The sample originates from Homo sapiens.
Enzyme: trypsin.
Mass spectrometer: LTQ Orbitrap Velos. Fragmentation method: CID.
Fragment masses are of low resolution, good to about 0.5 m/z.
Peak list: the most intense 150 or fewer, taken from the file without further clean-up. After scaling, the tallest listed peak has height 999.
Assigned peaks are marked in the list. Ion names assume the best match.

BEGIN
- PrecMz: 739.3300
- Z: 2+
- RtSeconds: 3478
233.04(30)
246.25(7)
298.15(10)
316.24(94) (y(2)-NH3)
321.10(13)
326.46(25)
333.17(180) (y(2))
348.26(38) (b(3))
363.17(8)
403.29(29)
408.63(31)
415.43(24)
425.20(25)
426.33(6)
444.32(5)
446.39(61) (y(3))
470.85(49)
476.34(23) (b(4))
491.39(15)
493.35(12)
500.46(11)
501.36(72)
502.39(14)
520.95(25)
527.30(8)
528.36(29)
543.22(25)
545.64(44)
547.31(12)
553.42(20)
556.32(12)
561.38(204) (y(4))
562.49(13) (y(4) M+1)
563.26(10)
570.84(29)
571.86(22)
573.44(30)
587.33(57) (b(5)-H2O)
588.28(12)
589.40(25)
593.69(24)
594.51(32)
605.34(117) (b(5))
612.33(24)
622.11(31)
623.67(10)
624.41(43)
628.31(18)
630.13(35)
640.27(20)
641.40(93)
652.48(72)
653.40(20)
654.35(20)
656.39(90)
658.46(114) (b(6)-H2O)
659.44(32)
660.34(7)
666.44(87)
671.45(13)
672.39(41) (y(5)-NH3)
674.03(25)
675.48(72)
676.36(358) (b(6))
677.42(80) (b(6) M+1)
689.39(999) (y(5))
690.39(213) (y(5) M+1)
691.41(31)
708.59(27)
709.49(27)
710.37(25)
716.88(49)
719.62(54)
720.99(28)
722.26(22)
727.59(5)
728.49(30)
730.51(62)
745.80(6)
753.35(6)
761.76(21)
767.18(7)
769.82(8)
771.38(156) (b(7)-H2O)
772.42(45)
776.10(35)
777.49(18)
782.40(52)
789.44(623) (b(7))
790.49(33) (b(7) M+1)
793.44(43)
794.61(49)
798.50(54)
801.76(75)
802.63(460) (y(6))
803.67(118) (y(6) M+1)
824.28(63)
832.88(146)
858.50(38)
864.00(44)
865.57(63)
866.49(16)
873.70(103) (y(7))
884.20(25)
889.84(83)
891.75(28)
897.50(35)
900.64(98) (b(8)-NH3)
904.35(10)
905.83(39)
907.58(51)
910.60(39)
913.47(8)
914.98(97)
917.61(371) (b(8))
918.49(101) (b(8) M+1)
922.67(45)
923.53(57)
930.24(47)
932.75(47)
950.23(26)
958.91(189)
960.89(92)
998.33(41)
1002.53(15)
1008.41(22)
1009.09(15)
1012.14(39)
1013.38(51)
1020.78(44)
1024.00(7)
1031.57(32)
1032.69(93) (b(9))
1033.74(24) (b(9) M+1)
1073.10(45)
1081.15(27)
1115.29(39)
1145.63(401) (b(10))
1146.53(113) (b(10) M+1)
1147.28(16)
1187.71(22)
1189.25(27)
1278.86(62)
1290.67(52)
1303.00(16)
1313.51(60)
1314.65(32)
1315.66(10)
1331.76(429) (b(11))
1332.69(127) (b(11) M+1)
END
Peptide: MTDQEAIQDLWQ
Match confidence: confident, 99%
Mods: none
Formula: C63H96N16O23S
Monoisotopic mass: 1476.6555 Da
Precursor error: -6.8 ppm
Share of listed intensity explained: 58%
Bond coverage: 9 of 11
Protein match: Nucleophosmin (NPM1, P06748)
Location: 278-289
Organism: Homo sapiens
Precursor neutral mass: 1476.645 Da
Specificity: one end was not made by the enzyme